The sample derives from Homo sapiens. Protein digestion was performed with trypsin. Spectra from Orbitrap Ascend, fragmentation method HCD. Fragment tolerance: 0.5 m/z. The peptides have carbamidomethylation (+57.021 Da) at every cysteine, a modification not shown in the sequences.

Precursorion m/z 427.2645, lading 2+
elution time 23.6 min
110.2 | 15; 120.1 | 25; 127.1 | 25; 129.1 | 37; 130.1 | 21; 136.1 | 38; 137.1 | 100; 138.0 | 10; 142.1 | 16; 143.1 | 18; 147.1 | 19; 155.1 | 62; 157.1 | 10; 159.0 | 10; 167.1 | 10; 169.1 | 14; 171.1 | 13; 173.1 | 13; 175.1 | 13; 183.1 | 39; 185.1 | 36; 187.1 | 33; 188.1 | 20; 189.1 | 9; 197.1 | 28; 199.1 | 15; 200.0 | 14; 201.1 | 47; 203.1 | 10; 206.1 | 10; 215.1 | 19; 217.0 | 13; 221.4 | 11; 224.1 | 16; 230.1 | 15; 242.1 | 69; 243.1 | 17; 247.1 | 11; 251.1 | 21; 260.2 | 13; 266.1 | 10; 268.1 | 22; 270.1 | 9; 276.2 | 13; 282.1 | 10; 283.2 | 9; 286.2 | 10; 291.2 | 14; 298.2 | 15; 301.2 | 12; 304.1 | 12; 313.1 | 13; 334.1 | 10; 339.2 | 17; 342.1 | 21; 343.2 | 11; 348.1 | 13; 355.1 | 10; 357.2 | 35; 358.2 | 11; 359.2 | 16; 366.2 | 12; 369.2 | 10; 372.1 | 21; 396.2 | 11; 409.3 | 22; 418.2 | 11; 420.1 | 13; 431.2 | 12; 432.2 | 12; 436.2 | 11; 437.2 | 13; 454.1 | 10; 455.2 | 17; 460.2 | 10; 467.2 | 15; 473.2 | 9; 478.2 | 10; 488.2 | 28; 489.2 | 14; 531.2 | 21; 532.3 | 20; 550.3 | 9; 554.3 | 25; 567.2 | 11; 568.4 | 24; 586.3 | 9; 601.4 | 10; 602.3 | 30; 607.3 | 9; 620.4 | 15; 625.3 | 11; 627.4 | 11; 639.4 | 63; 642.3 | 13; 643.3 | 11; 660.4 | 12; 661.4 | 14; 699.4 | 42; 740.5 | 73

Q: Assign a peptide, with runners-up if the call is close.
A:
* ITATQALK[Label:13C(6)15N(2)] [99%]

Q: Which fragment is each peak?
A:
  137.1 y1-H2O
  155.1 y1
  187.1 a2
  197.1 b2-H2O
  215.1 b2
  251.1 y2-NH3
  268.1 b3-H2O or y2
  286.2 b3
  339.2 y3
  369.2 b4-H2O
  467.2 y4
  568.4 y5
  586.3 b6
  639.4 y6
  699.4 b7
  740.5 y7

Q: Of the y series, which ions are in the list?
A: y1, y3, y4, y5, y6 and y7.

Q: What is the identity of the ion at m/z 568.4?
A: The identity of the m/z 568.4 peak is y5: the last 5 residues (TQALK), charge 1+.

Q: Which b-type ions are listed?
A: b2, b3, b6 and b7.

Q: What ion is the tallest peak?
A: The peak at m/z 137.1 comes from y1-H2O, that is, the last residue (K), charge 1+ after loss of water.